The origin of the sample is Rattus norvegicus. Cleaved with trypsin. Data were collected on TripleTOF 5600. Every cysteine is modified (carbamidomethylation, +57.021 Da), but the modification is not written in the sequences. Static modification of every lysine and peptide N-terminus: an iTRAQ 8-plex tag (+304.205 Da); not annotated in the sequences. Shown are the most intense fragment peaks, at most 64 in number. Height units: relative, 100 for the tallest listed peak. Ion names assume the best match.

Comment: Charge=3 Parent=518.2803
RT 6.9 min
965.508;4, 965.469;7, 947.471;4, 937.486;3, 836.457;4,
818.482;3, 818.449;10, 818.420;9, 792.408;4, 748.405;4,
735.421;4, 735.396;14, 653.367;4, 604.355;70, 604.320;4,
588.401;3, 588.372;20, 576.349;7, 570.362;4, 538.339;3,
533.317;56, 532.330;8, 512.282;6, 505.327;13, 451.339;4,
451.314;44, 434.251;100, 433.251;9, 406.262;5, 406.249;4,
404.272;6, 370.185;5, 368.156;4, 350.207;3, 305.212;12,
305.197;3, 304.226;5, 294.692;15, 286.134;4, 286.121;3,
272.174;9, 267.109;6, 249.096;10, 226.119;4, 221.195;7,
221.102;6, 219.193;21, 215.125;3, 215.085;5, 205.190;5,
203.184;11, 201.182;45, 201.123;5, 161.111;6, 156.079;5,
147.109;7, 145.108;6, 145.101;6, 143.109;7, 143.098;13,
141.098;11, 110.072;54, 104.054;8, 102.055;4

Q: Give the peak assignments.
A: 451.31 -> y1 +K, 588.37 -> y2 +H, 294.69 -> y2(2+), 818.42 -> y4 +DD, 434.25 -> b1 +E, 533.32 -> b2 +V, 604.36 -> b3 +A, 735.40 -> b4 +M, 570.36 -> y2-H2O, 406.26 -> a1, 505.33 -> a2, 102.06 -> imm. E, 104.05 -> imm. M, 110.07 -> imm. H, 305.21 -> cleaved tag

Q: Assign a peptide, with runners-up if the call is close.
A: EVAMDDHK (secure)

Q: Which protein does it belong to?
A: Sodium/potassium-transporting ATPase subunit alpha-2 (Atp1a2, P06686), residues 36 to 43.